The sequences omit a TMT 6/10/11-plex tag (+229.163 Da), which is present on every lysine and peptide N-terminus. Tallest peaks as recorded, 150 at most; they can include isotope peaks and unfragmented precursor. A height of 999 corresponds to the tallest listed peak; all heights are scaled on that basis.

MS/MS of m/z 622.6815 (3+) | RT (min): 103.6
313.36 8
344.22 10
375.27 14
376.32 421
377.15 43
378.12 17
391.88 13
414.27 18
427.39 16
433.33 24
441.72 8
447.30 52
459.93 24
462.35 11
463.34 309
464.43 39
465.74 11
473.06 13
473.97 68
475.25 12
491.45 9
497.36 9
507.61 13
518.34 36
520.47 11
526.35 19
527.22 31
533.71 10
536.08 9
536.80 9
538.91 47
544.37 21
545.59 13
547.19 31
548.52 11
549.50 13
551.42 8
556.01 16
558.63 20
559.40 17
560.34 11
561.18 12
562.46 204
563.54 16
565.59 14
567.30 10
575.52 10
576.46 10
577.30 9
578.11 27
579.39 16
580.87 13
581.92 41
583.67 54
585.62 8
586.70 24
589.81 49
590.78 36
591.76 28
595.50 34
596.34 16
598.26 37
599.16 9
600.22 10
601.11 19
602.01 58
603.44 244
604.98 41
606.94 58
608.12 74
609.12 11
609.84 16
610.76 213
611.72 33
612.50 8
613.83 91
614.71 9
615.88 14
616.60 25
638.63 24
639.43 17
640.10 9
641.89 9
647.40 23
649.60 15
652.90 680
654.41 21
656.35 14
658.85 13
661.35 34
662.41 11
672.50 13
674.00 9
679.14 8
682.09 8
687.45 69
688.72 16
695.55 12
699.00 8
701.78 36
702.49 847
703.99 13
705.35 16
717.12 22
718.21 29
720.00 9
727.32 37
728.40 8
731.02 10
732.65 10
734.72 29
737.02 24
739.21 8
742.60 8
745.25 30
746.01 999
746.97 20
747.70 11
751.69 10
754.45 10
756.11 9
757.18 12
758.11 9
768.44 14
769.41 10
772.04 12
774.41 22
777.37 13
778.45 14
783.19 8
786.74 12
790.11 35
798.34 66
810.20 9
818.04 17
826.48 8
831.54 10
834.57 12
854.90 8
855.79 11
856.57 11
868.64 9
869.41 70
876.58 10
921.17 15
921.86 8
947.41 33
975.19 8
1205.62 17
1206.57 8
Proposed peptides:
1. SQYPEIEEVVSK, probability 0.99
Mods: only the fixed ones; Calculated monoisotopic mass: 1865.0188 Da; Precursor mass error: +2.1 ppm; Share of listed intensity explained: 59%; Bond coverage: 6 of 11; From protein: NADH dehydrogenase [ubiquinone] 1 alpha subcomplex assembly factor 4 (Ndufaf4, Q9D1H6); Protein positions: 45-56; Residues the ladder does not order: S1-I6
Labelled peaks: b11++ (746.01) | b10++ (702.49) | b9++ (652.90) | y1 (376.32) | y2 (463.34) | b8++ (603.44) | y3 (562.46) | b4-H2O (687.45) | b7++ (538.91) | y1 isotope (377.15) | y2 isotope (464.43) | y4 (661.35) | b6 (947.41) | y3-H2O (544.37) | y3 isotope (563.54) | y4 isotope (662.41)

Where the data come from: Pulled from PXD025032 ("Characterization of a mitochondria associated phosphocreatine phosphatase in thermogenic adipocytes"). Organism of origin: Mus musculus. The study asks what enzyme drives futile creatine cycling in thermogenic fat cells. A purified mitochondrial fraction with phosphocreatine hydrolase activity was analysed by quantitative proteomics, identifying TNAP, and adipose tissue from mice with adipocyte TNAP depletion was compared with controls. Samples were TMTpro-multiplexed, so each run holds several conditions. Digest: trypsin. Instrument and fragmentation method: Orbitrap Fusion Lumos, CID. Low-resolution MS/MS; allow 0.5 m/z on fragment masses.